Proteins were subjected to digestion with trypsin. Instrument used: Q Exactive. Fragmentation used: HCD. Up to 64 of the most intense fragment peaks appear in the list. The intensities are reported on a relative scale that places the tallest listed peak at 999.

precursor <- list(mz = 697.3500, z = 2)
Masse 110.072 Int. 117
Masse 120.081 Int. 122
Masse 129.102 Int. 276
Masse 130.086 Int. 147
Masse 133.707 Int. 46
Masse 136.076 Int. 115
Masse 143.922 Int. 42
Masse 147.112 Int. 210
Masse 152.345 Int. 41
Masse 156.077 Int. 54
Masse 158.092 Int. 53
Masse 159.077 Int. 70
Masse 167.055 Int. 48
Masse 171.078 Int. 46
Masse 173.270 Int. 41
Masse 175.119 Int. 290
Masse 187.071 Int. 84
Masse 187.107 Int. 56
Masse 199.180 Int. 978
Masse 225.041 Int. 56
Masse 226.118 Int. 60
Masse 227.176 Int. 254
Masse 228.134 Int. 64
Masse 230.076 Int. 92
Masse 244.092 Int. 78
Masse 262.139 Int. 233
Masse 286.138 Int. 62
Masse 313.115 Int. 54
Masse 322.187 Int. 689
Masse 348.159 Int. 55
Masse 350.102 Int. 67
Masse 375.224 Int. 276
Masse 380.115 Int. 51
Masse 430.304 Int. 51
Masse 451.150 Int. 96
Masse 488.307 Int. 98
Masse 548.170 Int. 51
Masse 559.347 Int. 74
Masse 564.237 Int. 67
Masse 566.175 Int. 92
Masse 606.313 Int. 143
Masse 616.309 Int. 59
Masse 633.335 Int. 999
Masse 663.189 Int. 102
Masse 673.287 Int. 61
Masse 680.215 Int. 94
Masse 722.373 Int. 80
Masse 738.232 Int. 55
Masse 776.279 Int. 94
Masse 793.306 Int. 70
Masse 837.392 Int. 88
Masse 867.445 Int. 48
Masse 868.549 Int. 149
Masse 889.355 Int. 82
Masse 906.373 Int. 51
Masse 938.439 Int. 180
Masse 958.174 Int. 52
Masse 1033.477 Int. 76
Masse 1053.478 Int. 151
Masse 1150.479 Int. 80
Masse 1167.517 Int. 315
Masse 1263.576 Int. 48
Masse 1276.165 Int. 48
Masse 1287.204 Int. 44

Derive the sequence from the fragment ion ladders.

From precursor m/z 697.3500 and charge 2+, the neutral mass comes to 1392.685 Da.

Beginning at water plus a proton (19.018), read the y ions from the C-terminus:
y1 147.112: +128.094 = K
y2 262.139: +115.027 = D
y3 375.224: +113.085 = L/I
y4 488.307: +113.083 = L/I
y5 559.347: +71.040 = A
y6 722.373: +163.026 = M(+31.99)
y7 837.392: +115.019 = D
y8 938.439: +101.047 = T
y9 1053.478: +115.039 = D
y10 1167.517: +114.039 = N
The gap from the last y ion to the whole peptide (MH+) is 226.18, which corresponds to tentatively L/I + L/I

The b series is read from the N-terminus and starts from a proton (1.007):
b2 227.176: +226.169 = tentatively L/I + L/I
b? 906.373: +679.197 = an open gap

Putting the steps together: <226.169>NDTDM[Dioxidation]ALLDK. This is not a full sequence. Mass does not tell L from I, so L stands for either.

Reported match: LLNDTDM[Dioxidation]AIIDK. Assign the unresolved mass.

226.169: LL, 226.168 by calculation
Whole peptide: calculated 1392.681 Da, measured 1392.685.

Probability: 90%
Annotated peaks: y(1) at 147.112, y(2) at 262.139, y(3) at 375.224, y(4) at 488.307, y(5) at 559.347, y(6) at 722.373, y(7) at 837.392, y(8) at 938.439, y(9) at 1053.478, y(10) at 1167.517, b(2) at 227.176, b(8) at 906.373, y(1)-18 at 129.102, y(1)-17 at 130.086, y(10)-17 at 1150.479, y(11)-17 at 1263.576, b(8)-17 at 889.355, a(2) at 199.180, int. M[Dioxidation]AI at 348.159, int. DM[Dioxidation]A at 350.102, int. TDM[Dioxidation]A at 451.150